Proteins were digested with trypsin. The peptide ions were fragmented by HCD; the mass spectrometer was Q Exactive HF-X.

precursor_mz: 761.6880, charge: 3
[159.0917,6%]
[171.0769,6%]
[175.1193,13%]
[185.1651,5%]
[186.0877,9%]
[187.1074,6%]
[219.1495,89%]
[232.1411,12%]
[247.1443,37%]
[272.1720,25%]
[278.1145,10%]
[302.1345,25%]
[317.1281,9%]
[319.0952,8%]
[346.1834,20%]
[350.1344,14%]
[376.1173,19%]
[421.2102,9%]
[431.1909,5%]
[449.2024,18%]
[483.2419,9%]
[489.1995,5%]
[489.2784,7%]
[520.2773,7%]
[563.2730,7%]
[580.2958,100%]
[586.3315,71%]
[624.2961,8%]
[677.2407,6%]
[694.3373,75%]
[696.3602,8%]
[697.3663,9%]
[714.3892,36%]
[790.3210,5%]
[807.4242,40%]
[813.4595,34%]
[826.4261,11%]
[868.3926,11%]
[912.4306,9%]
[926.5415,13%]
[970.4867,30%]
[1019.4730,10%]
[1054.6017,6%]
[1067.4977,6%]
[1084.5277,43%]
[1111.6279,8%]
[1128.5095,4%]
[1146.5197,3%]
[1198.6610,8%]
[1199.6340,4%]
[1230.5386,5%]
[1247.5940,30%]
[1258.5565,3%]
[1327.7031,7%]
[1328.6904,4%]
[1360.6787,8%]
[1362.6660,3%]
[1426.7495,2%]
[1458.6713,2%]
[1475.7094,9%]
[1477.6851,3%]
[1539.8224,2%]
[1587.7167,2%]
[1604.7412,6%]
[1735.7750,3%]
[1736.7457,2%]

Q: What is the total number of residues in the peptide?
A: The peptide has 19 residues.

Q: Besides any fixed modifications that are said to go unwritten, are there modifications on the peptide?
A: None to report.

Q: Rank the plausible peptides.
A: VFSDVMEDLYNYINPHNGR
Match probability: 99%

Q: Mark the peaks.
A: 175.1193 -> y1, 219.1495 -> a2, 232.1411 -> y2, 247.1443 -> b2, 278.1145 -> internal-YN, 302.1345 -> internal-SDV, 346.1834 -> y3, 350.1344 -> internal-FSD, 376.1173 -> internal-MED, 421.2102 -> a4, 431.1909 -> b4-H2O, 449.2024 -> b4, 483.2419 -> y4, 489.1995 -> internal-MEDL, 563.2730 -> y5-NH3, 580.2958 -> y5, 624.2961 -> y10²⁺, 694.3373 -> y6, 807.4242 -> y7, 868.3926 -> y14²⁺, 970.4867 -> y8, 1067.4977 -> y9-NH3, 1084.5277 -> y9, 1247.5940 -> y10, 1360.6787 -> y11, 1458.6713 -> y12-NH3, 1475.7094 -> y12, 1587.7167 -> y13-NH3, 1604.7412 -> y13, 1735.7750 -> y14

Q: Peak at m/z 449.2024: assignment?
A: For m/z 449.2024, the assignment is b4: the first 4 residues (VFSD), charge 1+.

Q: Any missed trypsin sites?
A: Missed sites: 0.

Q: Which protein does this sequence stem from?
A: Ribonucleoside-diphosphate reductase large subunit (Rrm1, P07742), residues 93 to 111.

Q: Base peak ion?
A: At m/z 580.2958: y5, corresponding to the last 5 residues (PHNGR), charge 1+.